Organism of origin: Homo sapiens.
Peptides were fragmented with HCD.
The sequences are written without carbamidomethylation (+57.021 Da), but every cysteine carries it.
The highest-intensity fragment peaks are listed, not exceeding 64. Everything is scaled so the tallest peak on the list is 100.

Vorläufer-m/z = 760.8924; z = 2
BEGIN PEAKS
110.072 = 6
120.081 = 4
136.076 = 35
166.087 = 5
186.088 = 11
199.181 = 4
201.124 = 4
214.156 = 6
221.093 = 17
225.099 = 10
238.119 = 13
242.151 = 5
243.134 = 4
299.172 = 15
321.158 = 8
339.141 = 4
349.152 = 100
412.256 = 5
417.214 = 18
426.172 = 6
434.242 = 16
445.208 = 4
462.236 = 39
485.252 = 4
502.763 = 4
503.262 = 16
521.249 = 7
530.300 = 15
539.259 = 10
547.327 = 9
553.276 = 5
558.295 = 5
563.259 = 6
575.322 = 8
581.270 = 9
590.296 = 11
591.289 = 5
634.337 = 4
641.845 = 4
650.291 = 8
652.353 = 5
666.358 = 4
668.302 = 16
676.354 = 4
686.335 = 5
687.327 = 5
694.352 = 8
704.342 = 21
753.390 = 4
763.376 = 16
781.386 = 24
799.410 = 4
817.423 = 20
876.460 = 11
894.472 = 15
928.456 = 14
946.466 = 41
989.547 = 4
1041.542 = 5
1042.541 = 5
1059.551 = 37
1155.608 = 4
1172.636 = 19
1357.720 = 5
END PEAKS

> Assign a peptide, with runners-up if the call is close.
YGQLIEINSHSLF
Confidence in the match: 99%

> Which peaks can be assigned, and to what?
- immonium H, 110.072
- immonium F, 120.081
- immonium Y, 136.076
- y1, 166.087
- int GQ, 186.088
- int SL, 201.124
- int QL-CO, 214.156
- b2, 221.093
- int SH, 225.099
- int QL, 242.151
- int IE, 243.134
- int GQL, 299.172
- a3, 321.158
- int NSH, 339.141
- b3, 349.152
- int GQLI, 412.256
- int NSHS, 426.172
- a4, 434.242
- b4-NH3, 445.208
- b4, 462.236
- y4-H2O, 485.252
- y4, 503.262
- a5, 547.327
- b5-NH3, 558.295
- b5, 575.322
- y5, 590.296
- y11-H2O²⁺, 641.845
- y6, 704.342
- y7-H2O, 799.410
- y7, 817.423
- y8-H2O, 928.456
- y8, 946.466
- y9-H2O, 1041.542
- y9-H2O 13C, 1042.541
- y9, 1059.551
- y10-NH3, 1155.608
- y10, 1172.636
- y12, 1357.720

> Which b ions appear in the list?
b2, b3, b4 and b5.